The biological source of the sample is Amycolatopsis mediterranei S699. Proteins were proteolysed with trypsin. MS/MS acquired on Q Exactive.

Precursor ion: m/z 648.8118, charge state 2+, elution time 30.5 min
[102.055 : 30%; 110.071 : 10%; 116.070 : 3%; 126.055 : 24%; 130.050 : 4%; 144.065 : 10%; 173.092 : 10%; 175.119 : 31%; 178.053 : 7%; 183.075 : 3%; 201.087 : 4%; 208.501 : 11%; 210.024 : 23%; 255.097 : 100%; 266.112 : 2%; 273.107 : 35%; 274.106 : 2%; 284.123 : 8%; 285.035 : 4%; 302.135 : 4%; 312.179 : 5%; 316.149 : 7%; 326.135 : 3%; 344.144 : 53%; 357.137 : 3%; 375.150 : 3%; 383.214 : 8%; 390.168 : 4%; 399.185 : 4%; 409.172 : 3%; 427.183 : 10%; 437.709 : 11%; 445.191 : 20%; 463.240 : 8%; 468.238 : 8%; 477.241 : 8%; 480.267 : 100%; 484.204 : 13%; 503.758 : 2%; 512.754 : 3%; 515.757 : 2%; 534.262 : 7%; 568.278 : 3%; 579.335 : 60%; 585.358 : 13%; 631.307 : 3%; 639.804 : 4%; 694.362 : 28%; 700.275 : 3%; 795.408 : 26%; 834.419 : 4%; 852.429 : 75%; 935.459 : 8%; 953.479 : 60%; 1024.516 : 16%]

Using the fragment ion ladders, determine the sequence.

From precursor m/z 648.8118 and charge 2+, the neutral mass comes to 1295.609 Da.

In the y series, reading runs from the C-terminus and begins at water plus a proton (19.018):
y1 175.119: +156.101 = R
y2 312.179: +137.060 = H
y3 383.214: +71.035 = A
y4 480.267: +97.053 = P
y5 579.335: +99.068 = V
y6 694.362: +115.027 = D
y7 795.408: +101.046 = T
y8 852.429: +57.021 = G
y9 953.479: +101.050 = T
y10 1024.516: +71.037 = A
From: last y ion; to: whole peptide (MH+); difference: 272.10 = a gap that this step does not resolve

We read the b series from the N-terminus, starting from a proton (1.007):
b1 144.065: +143.058 = T with the terminal +42.01
b2 273.107: +129.042 = E
b3 344.144: +71.037 = A
b4 445.191: +101.047 = T

The matching peptide is [+42.0106]-TEATGTDVPAHR; 1295.611 Da is its calculated mass.

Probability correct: 99%
Labelled peaks:
175.12: y1
312.18: y2
383.21: y3
480.27: y4
579.34: y5
694.36: y6
795.41: y7
852.43: y8
953.48: y9
477.24: y9++
1024.52: y10
144.07: b1
273.11: b2
344.14: b3
445.19: b4
463.24: y4-NH3
834.42: y8-H2O
935.46: y9-H2O
468.24: y9-H2O++
503.76: y10-H2O++
568.28: y11-H2O++
255.10: b2-H2O
326.14: b3-H2O
427.18: b4-H2O
484.20: b5-H2O
700.28: b7-H2O
116.07: a1
316.15: a3
639.80: prec-H2O++
173.09: internal AT
183.08: internal EA-H2O
201.09: internal EA
284.12: internal EAT-H2O
302.14: internal EAT
375.15: internal TGTD
102.06: immonium E
110.07: immonium H